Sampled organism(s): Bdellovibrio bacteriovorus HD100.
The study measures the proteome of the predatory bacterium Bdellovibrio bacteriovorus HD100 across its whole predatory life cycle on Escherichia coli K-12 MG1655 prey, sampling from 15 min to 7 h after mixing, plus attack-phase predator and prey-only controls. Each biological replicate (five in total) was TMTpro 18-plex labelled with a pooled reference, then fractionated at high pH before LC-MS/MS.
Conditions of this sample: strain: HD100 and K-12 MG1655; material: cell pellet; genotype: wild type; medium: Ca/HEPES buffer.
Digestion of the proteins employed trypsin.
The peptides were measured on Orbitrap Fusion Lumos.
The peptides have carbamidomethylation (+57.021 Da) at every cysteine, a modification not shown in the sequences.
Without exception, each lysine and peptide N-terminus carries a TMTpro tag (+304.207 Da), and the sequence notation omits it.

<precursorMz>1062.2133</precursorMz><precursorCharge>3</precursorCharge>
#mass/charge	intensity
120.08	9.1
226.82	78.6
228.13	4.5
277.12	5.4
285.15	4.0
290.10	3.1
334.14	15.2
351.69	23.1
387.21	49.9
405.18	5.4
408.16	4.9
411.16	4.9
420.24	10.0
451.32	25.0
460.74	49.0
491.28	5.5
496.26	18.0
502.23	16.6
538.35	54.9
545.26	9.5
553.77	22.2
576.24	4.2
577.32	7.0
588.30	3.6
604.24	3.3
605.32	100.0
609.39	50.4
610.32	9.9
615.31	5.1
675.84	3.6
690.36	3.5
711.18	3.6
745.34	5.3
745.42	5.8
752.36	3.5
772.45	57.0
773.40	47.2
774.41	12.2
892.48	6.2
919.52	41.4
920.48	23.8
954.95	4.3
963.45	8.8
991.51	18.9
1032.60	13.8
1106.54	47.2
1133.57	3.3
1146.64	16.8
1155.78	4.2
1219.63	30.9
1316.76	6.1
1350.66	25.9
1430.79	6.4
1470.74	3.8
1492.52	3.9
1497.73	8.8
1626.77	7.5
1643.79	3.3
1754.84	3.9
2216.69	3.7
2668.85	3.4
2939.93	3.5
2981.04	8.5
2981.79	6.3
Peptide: DANPAFADLMFEQNGLNLFYASK - 99%
Formula: C133[13C]14H220N30[15N]4O42S; Error: -0.5 ppm; Bonds covered: 20 of 22; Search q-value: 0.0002; Species: Bdellovibrio bacteriovorus; Observed mass: 3183.618 Da; Order not fixed by the main ion series: P4-A5, G15-L16
Labelled peaks: 451.32 -> y1, 538.35 -> y2, 609.39 -> y3, 772.45 -> y4, 919.52 -> y5, 1032.60 -> y6, 1146.64 -> y7, 1316.76 -> y9, 1430.79 -> y10, 420.24 -> b1, 491.28 -> b2, 605.32 -> b3, 773.40 -> b5, 920.48 -> b6, 991.51 -> b7, 1106.54 -> b8, 1219.63 -> b9, 1350.66 -> b10, 1497.73 -> b11, 1626.77 -> b12, 1754.84 -> b13, 588.30 -> b3-NH3, 577.32 -> a3, 745.42 -> a5, 892.48 -> a6, 228.13 -> LN internal, 277.12 -> FE internal, 285.15 -> NGL internal, 334.14 -> FAD internal, 405.18 -> FEQ internal, 408.16 -> MFE internal, 502.23 -> PAFAD internal, 615.31 -> PAFADL internal, 120.08 -> imm(F)